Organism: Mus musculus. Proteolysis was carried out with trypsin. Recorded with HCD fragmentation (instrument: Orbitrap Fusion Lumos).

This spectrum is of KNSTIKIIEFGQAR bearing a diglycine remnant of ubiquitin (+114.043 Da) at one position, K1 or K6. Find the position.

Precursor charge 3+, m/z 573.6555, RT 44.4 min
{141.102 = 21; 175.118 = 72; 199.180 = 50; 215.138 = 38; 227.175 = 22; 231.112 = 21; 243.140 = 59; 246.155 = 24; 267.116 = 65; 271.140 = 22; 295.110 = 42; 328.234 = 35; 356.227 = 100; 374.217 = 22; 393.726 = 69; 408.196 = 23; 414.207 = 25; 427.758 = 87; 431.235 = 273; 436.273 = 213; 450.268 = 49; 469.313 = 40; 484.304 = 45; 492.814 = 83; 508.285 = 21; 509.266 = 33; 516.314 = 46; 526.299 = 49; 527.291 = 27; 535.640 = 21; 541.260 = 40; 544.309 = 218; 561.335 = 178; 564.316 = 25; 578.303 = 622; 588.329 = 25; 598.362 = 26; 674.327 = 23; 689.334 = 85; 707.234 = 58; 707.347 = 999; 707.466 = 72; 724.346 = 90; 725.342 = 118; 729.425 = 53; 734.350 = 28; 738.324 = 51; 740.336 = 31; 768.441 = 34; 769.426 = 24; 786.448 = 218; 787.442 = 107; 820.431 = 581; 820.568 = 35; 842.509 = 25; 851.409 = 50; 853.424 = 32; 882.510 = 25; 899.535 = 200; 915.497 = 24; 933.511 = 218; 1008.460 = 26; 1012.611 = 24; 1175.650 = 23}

Placement on K6 fits b5 at 544.309, y9 2+ at 588.329 and y9 at 1175.650; placement on K1 does not. Assigned site K6: KNSTIK[GG]IIEFGQAR.

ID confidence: 0.99
Assigned peaks: 175.118 y1, 199.180 int(II-CO), 215.138 int(TI), 227.175 int(II), 246.155 y2, 328.234 int(IK[GG]-CO), 356.227 int(IK[GG]), 374.217 y3, 393.726 b6 2+, 414.207 y4-NH3, 431.235 y4, 450.268 b7 2+, 469.313 int(IK[GG]I), 516.314 a5, 526.299 b5-H2O, 544.309 b5, 578.303 y5, 588.329 y9 2+, 689.334 y6-H2O, 707.347 y6, 768.441 b6-H2O, 769.426 b6-NH3, 786.448 b6, 820.431 y7, 882.510 b7-NH3, 899.535 b7, 915.497 y8-H2O, 933.511 y8, 1012.611 b8, 1175.650 y9